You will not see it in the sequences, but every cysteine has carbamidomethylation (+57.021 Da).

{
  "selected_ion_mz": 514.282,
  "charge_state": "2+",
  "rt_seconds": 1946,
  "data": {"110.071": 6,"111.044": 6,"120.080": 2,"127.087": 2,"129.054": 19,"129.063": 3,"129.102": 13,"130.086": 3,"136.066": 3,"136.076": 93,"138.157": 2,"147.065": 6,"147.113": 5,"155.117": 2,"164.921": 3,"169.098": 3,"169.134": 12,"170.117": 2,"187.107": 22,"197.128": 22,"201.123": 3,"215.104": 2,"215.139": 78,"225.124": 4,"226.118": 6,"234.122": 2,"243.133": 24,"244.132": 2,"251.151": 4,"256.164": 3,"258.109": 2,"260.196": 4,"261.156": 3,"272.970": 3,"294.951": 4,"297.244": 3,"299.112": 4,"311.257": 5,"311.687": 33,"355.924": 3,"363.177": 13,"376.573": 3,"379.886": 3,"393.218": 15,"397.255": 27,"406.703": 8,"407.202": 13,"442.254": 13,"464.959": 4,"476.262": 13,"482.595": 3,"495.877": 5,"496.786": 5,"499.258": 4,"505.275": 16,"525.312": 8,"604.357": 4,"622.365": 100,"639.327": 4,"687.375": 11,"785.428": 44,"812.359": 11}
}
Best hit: EIYPQHLK
How sure: high
Modified residues: none | Calculated monoisotopic mass: 1026.5498 Da | Intensity explained: 68% | Backbone bonds with an ion: 6 of 7 | Protein: Mediator of RNA polymerase II transcription subunit 13 (MED13, Q9UHV7) | Position in protein: 1705-1712 | Organism: Homo sapiens | Neutral mass: 1026.549 Da | Stretches of unproven order: E1-I2
Marked peaks:
y1 147.113
y2 260.196
y3 397.255
y4 525.312
y5 622.365
y5++ 311.687
y6 785.428
y6++ 393.218
b2 243.133
y1-H2O 129.102
y1-NH3 130.086
b2-H2O 225.124
a2 215.139
precursor-H2O++ 505.275
internal-PQ 226.118
internal-HL 251.151
internal-PQH 363.177
internal-PQHL 476.262
imm. H 110.071
imm. Y 136.076

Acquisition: The material is from Homo sapiens. Peptides were generated by digestion with trypsin. Peptides were fragmented with HCD.